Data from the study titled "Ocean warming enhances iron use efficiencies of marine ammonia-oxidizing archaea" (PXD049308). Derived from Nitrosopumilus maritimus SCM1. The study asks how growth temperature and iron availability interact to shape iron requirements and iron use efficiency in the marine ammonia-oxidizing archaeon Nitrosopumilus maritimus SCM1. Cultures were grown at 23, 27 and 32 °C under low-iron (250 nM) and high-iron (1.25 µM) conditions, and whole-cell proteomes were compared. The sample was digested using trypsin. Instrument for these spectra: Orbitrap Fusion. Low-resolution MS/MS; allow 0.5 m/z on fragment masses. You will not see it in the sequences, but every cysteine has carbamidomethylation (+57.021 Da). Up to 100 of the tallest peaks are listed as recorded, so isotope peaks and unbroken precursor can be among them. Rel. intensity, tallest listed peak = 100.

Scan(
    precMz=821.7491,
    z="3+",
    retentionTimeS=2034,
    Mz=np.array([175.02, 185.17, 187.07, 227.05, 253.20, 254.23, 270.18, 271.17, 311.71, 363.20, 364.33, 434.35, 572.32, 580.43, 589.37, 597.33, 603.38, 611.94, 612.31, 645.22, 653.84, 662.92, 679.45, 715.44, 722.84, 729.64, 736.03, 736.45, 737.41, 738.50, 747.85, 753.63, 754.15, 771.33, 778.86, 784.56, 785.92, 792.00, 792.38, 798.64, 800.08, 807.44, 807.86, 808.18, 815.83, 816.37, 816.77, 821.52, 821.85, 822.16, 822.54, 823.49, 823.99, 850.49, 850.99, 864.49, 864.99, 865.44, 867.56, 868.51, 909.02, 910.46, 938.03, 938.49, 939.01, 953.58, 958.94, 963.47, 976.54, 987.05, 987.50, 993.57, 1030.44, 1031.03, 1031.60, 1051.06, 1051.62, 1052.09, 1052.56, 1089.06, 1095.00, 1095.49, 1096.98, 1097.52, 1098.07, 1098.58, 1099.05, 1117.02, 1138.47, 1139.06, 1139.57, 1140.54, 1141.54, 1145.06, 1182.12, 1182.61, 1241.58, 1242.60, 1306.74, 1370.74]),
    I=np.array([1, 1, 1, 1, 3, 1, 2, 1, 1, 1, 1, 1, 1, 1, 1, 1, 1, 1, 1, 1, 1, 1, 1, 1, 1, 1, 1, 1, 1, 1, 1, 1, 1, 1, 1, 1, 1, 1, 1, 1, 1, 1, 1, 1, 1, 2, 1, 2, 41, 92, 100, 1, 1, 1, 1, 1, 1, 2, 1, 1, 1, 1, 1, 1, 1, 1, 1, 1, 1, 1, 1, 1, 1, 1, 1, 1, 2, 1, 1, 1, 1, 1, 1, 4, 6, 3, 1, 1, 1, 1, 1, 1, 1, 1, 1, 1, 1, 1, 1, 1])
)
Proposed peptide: IRPVRPTCIETFQEFPEMGR
Confidence: 0.99
Elemental formula: C108H171N31O31S2
Calculated monoisotopic mass: 2462.2199 Da
Backbone bonds with an ion: 10 of 19
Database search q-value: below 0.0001
From protein: Elongation factor 1-alpha (tuf, A9A3J8)
Residues: 389-408
Species: Nitrosopumilus maritimus
Stretches of unproven order: I1-R2, P3-I9, P16-E17, M18-G19
Fragment annotation: 175.02: y1, 253.20: b2-NH3, 270.18: b2, 363.20: y3, 364.33: y3 iso1, 572.32: y5-NH3, 589.37: y5, 611.94: b10²⁺, 736.03: b12²⁺, 736.45: y6, 737.41: y6 iso1, 800.08: b13²⁺, 815.83: prec-H2O³⁺, 865.44: y7, 938.03: b15²⁺, 993.57: y8, 1051.06: b17²⁺, 1097.52: y18²⁺, 1140.54: y9, 1141.54: y9 iso1, 1145.06: b19²⁺, 1241.58: y10, 1242.60: y10 iso1, 1370.74: y11